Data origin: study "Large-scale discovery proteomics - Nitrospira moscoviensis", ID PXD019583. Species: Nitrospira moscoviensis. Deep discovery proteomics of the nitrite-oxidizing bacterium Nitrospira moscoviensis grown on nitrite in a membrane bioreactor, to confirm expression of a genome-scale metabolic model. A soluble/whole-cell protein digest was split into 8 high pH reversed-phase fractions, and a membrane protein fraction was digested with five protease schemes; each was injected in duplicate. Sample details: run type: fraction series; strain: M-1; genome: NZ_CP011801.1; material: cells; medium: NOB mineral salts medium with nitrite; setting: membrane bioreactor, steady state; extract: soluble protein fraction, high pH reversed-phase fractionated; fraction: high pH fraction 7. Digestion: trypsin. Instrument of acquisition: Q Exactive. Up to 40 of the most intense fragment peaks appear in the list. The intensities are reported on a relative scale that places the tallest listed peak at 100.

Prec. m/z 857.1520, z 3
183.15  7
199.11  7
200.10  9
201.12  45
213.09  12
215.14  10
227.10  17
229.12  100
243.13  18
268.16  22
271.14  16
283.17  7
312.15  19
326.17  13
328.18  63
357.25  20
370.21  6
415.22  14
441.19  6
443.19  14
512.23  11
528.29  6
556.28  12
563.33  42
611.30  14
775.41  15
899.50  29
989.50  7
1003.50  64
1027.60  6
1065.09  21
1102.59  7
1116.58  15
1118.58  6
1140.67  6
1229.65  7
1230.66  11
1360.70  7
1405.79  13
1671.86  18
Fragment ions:
ion	m/z
internal-PE-CO	199.11
a2+	201.12
internal-PE	227.10
b2+	229.12
internal-PEV	326.17
b3+	328.18
y3+	357.25
internal-PEVDA	512.23
internal-PEVDAV	611.30
y9+	899.50
y10+	1027.60
y20++	1065.09
y11+	1140.67
y13+	1405.79
Matches:
#1 DLVIPEVDAVIHQLKPGMVSAPIK: 90%
Modifications: none
Formula: C117H197N29O33S
Bonds covered: 8 of 23
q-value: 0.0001
Neutral mass: 2568.434 Da
Order not shown by the fragments: D1-L2, P5-I11, H12-Q13, P16-A21, P22-K24
Further peaks fit a co-eluting peptide: ATLEIAAQVPDVMIIPMPDYRPK (3+), giving b4+ 415.22, y4+ 563.33, y6+ 775.41, y8+ 1003.50, y9+ 1116.58, y11+ 1360.70, y14+ 1671.86